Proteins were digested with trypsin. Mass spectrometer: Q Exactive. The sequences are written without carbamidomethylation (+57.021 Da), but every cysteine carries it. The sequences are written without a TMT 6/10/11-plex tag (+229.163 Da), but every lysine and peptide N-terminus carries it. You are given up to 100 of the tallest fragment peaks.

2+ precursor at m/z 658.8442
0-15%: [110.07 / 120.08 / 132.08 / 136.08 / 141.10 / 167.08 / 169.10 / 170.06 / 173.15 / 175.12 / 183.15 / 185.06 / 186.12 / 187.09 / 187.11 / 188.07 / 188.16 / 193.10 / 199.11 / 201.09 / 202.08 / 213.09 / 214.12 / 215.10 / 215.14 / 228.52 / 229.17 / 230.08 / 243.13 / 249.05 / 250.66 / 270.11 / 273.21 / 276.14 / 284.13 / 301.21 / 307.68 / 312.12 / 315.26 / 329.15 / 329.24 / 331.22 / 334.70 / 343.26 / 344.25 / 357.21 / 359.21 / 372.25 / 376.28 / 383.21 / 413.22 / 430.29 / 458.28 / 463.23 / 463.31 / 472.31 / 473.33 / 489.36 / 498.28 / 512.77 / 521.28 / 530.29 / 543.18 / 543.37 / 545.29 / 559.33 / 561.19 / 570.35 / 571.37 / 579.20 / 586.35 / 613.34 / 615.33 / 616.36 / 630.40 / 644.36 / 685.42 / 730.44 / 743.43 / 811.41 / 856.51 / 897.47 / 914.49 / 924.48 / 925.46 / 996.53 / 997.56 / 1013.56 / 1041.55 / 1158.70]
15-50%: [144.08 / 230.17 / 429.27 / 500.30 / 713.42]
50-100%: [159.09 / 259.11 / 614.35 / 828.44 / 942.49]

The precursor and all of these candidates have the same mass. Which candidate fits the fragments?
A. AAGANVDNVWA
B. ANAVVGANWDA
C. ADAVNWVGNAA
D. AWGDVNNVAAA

AAGANVDNVWA, labeled A.

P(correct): 0.99
Annotation: 159.09 [immonium W]; 186.12 [int. NV-CO]; 187.11 [int. VD-CO]; 202.08 [int. DN-CO]; 214.12 [int. NV]; 215.10 [int. VD]; 230.08 [int. DN]; 230.17 [whole tag]; 273.21 [a1]; 276.14 [y2]; 301.21 [b1]; 329.15 [int. NVD]; 344.25 [a2]; 372.25 [b2]; 429.27 [b3]; 472.31 [a4]; 500.30 [b4]; 586.35 [a5]; 614.35 [b5]; 685.42 [a6]; 713.42 [b6]; 811.41 [b7-NH3]; 828.44 [b7]; 914.49 [a8]; 924.48 [b8-H2O]; 925.46 [b8-NH3]; 942.49 [b8]; 1013.56 [a9]; 1041.55 [b9]